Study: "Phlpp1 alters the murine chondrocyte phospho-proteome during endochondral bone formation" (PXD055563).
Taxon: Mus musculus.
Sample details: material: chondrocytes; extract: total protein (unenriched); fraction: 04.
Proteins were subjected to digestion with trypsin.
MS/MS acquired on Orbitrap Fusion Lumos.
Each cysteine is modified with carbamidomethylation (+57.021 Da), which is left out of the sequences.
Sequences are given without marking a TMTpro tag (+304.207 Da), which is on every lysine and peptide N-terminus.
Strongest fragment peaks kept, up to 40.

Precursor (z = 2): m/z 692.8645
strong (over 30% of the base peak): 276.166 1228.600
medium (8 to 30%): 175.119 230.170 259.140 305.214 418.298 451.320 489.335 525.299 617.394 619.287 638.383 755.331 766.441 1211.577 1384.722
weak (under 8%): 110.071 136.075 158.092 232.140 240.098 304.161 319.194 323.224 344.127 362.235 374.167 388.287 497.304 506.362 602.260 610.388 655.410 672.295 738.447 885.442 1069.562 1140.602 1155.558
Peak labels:
immonium Y: 136.08
y1-NH3: 158.09
y1: 175.12
y2-NH3: 259.14
y2: 276.17
tag ion: 305.21
int. PMD: 344.13
b1: 362.24
y3-NH3: 374.17
a2: 497.30
b2: 525.30
y5-NH3: 602.26
a3: 610.39
y5: 619.29
b3: 638.38
a4: 738.45
b4: 766.44
p: 1384.72
Best match: GYLQPMDTR 99%
Modifications: only the fixed ones
Calculated monoisotopic mass: 1383.7141 Da
Precursor error: +0.2 ppm
Matched intensity: 51%
Backbone bonds with an ion: 6 of 8
Organism: Mus musculus
Observed mass: 1383.714 Da
Residues the ladder does not order: P5-D7